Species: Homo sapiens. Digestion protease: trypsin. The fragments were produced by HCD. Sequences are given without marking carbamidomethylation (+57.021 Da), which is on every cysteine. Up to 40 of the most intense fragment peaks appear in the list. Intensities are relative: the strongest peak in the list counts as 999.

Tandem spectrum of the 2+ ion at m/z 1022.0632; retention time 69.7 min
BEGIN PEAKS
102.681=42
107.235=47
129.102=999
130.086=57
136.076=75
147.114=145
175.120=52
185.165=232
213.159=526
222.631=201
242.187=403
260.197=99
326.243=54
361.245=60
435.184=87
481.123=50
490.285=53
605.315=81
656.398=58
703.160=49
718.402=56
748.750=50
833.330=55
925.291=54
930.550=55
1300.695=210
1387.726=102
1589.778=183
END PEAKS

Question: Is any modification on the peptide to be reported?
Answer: Negative.

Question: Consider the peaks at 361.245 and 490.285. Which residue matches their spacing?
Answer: Subtraction gives 129.040, which matches the residue mass of glutamate (E) (129.043).

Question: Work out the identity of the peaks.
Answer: y1-H2O (129.10); y1-NH3 (130.09); y1 (147.11); a2 (185.17); b2 (213.16); y2-H2O (242.19); y2 (260.20); b3 (326.24); y3 (361.25); y4 (490.29); y5 (605.32); b6 (656.40); y6 (718.40); y8 (930.55); y12 (1300.70); y13 (1387.73); y15 (1589.78)

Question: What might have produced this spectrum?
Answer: VLLKSDSPTGDVLLDETLK, secure

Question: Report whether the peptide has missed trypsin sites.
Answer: The count is 1, after K4.

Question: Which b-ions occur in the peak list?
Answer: b2, b3 and b6.

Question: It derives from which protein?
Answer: Golgi phosphoprotein 3-like (GOLPH3L, Q9H4A5), residues 106 to 124.

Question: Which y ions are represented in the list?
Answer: y1, y2, y3, y4, y5, y6, y8, y12, y13 and y15.